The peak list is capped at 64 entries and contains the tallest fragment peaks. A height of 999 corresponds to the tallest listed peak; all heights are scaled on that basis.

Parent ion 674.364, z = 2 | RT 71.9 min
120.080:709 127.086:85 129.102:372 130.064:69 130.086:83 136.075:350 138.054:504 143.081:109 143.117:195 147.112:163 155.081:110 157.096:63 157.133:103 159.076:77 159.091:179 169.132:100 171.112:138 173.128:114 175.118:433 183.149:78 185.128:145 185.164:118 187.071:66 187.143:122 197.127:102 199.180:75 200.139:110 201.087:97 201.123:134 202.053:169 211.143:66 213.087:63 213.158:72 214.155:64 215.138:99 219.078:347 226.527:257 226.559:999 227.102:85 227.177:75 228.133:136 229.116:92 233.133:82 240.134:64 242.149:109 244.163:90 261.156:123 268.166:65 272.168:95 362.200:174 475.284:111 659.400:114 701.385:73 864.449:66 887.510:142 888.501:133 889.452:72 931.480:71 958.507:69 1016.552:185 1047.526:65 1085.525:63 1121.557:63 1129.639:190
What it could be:
- AM(ox)LEDIAILTGGK (confidence 0.70)
- AM(ox)LEDLAILTGGK (confidence 0.25)
Peak assignments for the leading candidate: 129.102 (y1-H2O) | 130.086 (y1-NH3) | 147.112 (y1) | 155.081 (b2-CH4SO) | 219.078 (b2) | 261.156 (y3) | 268.166 (b3-CH4SO) | 362.200 (y4) | 475.284 (y5) | 659.400 (y7) | 887.510 (y9) | 1016.552 (y10) | 1129.639 (y11)

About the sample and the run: Sample conditions: material: tomb wall material. Cleaved with trypsin. Recorded with HCD fragmentation (instrument: Orbitrap Exploris 480).